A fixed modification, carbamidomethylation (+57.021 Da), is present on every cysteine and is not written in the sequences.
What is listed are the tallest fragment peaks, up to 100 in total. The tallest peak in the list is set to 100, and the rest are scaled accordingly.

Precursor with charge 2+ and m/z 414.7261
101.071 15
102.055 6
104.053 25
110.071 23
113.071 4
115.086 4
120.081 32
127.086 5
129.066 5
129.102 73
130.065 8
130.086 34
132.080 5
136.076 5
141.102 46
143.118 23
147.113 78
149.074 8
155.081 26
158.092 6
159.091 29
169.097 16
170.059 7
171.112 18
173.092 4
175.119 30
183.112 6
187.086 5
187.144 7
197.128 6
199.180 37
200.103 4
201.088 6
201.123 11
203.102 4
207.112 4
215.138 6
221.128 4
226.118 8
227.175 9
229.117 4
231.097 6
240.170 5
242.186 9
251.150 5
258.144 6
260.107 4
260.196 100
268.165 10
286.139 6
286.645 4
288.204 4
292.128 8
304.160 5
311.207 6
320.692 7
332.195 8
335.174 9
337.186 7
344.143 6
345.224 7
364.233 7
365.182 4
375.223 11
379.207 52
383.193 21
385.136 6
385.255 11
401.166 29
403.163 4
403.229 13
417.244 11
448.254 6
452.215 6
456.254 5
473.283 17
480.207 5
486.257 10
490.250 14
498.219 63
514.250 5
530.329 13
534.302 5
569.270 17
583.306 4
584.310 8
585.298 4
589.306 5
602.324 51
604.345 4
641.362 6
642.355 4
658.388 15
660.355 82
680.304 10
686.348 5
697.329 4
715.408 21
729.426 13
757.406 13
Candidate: APGIDDIK, probability 0.99
Modified residues: none | Elemental formula: C36H61N9O13 | Precursor mass error: -1.5 ppm | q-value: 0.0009 | Taxon: Homo sapiens | Precursor neutral mass: 827.438 Da
Peak assignments: 147.113 y1+ | 260.196 y2+ | 375.223 y3+ | 490.250 y4+ | 660.355 y6+ | 757.406 y7+ | 379.207 y7++ | 169.097 b2+ | 226.118 b3+ | 129.102 y1-H2O+ | 130.086 y1-NH3+ | 242.186 y2-H2O+ | 141.102 a2+ | 268.165 int PGI | 286.139 int GID | 344.143 int IDD | 383.193 int PGID | 401.166 int GIDD | 498.219 int PGIDD
Likely co-fragmented peptide: IIHTSVWAGQK (3+, m/z 413.90): 227.175 b2+ | 332.195 y3+ | 364.233 b3+ | 403.229 y4+ | 589.306 y5+

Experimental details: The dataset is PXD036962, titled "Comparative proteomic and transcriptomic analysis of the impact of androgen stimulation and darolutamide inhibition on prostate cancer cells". The sample material stems from Homo sapiens. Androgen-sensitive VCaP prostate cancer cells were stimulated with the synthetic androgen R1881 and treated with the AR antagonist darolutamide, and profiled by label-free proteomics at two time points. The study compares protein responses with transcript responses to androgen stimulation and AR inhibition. Sample conditions: strain: VCaP; material: prostate cancer cell line. The peptides result from digestion with trypsin. Measured on Q Exactive Plus (HCD).